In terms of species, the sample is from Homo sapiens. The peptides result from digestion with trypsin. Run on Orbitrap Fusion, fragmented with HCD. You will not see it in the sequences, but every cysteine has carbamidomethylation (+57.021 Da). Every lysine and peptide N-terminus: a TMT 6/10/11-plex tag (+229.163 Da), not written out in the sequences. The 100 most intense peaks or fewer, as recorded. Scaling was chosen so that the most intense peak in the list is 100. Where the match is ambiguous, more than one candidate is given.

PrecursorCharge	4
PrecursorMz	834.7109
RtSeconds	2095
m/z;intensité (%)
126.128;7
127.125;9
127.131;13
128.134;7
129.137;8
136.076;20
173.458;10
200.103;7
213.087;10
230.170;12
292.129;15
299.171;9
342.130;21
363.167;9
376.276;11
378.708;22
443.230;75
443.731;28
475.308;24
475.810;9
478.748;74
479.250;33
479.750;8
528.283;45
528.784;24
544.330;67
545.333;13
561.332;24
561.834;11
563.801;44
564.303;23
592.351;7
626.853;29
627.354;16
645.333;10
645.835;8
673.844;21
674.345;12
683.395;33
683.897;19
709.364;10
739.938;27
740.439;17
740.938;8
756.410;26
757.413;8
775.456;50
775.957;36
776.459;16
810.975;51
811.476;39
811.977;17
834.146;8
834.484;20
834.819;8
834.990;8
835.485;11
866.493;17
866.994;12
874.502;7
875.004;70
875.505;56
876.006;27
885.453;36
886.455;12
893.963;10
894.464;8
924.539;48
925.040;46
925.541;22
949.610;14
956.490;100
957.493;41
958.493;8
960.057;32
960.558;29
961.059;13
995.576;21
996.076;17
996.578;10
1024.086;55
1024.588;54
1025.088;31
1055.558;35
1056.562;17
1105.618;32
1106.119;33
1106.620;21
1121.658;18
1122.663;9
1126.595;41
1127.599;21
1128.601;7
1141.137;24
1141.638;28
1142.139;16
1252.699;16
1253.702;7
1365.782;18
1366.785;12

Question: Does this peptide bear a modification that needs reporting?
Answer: No, none to report.

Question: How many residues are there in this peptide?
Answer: 26 residues long.

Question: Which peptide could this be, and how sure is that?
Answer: SINPDEAVAYGAAVQAAILMGDKSEK, 0.99

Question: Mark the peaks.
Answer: y1 376.276, y3 592.351, y4 949.610, y4++ 475.308, y6 1121.658, y6++ 561.332, y7 1252.699, y7++ 626.853, y8 1365.782, y8++ 683.395, y9++ 739.938, y10++ 775.456, y11++ 810.975, y12++ 875.004, y13++ 924.539, y14++ 960.057, y15++ 995.576, y16++ 1024.086, y17++ 1105.618, y18++ 1141.137, b3 544.330, b5 756.410, b6 885.453, b7 956.490, b8 1055.558, b9 1126.595, y12-NH3++ 866.493, internal QA 200.103, internal PD 213.087, internal AYG 292.129, internal AVQ 299.171, internal PDE 342.130, internal AYGA 363.167, imm Y 136.076, intact tag 230.170, tag reporter 126.128, tag reporter 127.125, tag reporter 127.131, tag reporter 128.134, tag reporter 129.137, y4++ isotope 475.810, b3 isotope 545.333, y6++ isotope 561.834, y7++ isotope 627.354, y8++ isotope 683.897, y9++ isotope 740.439, y9++ 2nd isotope 740.938, b5 isotope 757.413, y10++ isotope 775.957, y10++ 2nd isotope 776.459, y11++ isotope 811.476, y11++ 2nd isotope 811.977, y12-NH3++ isotope 866.994, y12++ isotope 875.505, y12++ 2nd isotope 876.006, b6 isotope 886.455, y13++ isotope 925.040, y13++ 2nd isotope 925.541, b7 isotope 957.493, b7 2nd isotope 958.493, y14++ isotope 960.558, y14++ 2nd isotope 961.059, y15++ isotope 996.076, y15++ 2nd isotope 996.578, y16++ isotope 1024.588, y16++ 2nd isotope 1025.088, b8 isotope 1056.562, y17++ isotope 1106.119, y17++ 2nd isotope 1106.620, y6 isotope 1122.663, b9 isotope 1127.599, b9 2nd isotope 1128.601, y18++ isotope 1141.638, y18++ 2nd isotope 1142.139, y7 isotope 1253.702, y8 isotope 1366.785